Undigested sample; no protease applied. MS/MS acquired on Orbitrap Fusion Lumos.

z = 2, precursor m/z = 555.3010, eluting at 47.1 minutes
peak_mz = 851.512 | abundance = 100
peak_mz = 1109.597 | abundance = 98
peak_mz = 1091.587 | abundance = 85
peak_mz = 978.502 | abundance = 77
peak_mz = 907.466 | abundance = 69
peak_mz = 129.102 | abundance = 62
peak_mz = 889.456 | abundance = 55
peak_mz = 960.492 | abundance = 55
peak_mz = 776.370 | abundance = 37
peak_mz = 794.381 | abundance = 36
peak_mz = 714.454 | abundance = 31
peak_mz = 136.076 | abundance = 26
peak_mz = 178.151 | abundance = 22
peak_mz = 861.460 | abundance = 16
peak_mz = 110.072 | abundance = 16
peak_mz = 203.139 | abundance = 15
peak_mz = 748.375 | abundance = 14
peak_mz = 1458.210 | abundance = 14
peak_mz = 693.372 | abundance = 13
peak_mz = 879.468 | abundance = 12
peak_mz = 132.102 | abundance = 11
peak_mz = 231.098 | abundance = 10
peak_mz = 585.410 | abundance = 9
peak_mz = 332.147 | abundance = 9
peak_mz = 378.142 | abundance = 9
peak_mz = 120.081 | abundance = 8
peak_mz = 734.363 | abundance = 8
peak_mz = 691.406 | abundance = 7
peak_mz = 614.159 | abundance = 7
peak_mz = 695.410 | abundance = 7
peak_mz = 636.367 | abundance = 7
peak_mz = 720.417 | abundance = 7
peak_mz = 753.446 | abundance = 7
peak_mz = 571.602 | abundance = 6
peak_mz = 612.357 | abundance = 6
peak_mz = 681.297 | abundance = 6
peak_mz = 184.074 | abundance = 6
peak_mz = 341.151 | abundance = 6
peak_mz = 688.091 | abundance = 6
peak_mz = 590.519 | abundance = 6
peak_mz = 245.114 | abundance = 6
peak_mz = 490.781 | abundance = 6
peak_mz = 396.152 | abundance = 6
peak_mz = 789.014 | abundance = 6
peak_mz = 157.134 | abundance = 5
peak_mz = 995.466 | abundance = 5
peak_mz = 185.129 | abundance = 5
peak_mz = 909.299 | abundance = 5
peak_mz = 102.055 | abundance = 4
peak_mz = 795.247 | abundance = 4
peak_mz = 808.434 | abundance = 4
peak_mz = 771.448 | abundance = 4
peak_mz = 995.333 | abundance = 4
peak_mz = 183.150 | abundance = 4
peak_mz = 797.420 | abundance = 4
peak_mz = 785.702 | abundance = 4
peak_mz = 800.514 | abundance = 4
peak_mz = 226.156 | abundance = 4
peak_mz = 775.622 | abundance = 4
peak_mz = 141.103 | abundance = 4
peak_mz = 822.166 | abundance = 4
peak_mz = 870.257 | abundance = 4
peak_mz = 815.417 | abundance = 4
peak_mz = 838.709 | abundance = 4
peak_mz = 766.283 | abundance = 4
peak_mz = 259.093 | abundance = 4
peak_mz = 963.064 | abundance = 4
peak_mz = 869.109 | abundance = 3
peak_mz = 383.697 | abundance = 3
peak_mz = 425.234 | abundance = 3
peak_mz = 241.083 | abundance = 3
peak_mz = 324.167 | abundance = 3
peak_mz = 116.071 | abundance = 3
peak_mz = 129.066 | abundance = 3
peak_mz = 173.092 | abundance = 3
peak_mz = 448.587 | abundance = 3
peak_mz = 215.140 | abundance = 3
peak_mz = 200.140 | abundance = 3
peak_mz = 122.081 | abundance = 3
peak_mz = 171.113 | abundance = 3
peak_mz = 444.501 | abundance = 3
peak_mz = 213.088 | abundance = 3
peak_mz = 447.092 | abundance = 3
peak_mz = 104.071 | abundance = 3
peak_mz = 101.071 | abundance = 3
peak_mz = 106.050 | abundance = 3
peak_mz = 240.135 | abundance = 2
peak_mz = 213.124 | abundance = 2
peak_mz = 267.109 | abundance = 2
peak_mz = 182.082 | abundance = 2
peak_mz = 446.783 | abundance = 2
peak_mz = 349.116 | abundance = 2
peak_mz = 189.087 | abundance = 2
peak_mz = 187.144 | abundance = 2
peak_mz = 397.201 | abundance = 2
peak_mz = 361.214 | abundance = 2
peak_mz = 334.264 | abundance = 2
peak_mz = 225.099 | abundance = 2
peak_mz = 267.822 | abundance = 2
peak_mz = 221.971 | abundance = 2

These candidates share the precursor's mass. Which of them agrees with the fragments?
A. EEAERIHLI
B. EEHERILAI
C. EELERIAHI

B, which is EEHERILAI.

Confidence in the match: 99%
Explained peaks: 102.055 = a1 | 110.072 = imm. H | 132.102 = y1 | 185.129 = y2-H2O | 203.139 = y2 | 231.098 = a2 | 241.083 = b2-H2O | 259.093 = b2 | 267.109 = internal EH | 332.147 = b5-H2O 2+ | 341.151 = b5 2+ | 378.142 = b3-H2O | 396.152 = b3 | 490.781 = y8 2+ | 585.410 = y5 | 681.297 = b5 | 714.454 = y6 | 776.370 = b6-H2O | 794.381 = b6 | 851.512 = y7 | 879.468 = a7 | 889.456 = b7-H2O | 907.466 = b7 | 960.492 = b8-H2O | 978.502 = b8 | 1109.597 = prec